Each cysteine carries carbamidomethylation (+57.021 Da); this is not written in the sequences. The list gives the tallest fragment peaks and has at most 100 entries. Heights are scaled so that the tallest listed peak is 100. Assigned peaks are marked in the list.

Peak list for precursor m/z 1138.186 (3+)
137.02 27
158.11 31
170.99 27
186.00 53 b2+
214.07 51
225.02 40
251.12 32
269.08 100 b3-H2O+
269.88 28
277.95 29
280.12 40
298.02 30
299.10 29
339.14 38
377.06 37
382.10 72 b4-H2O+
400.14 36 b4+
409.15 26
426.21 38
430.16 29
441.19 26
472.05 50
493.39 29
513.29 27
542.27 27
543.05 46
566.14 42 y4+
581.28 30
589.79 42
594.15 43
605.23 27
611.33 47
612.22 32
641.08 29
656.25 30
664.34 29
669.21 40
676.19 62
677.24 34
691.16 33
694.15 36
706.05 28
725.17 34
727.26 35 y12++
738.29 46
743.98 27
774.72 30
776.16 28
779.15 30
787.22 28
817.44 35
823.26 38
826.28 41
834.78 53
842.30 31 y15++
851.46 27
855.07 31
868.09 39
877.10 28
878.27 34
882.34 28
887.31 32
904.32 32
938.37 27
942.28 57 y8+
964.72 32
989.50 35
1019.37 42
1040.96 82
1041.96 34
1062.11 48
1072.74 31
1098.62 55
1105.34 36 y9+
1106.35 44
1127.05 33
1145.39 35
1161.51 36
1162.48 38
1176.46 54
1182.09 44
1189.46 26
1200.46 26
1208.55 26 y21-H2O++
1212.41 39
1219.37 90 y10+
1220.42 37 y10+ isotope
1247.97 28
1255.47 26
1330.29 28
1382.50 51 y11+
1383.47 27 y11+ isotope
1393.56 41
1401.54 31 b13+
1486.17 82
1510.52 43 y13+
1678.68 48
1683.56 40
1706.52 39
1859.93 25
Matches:
* NATLPVTQPGDCFVVMATGAYNYSMASNYNR, probability 0.90
Formula: C147H222N40O48S3; Matched intensity: 20%; Bond coverage: 11 of 30; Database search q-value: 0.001; Organism: Trichodesmium erythraeum; Measured neutral mass: 3411.536 Da

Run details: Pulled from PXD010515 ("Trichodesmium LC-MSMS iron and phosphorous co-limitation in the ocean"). The sample material stems from Trichodesmium erythraeum IMS101. Recorded for this sample: strain: IMS101. Protease: trypsin. Data acquired on Orbitrap Fusion. Low-resolution MS/MS; allow 0.5 m/z on fragment masses.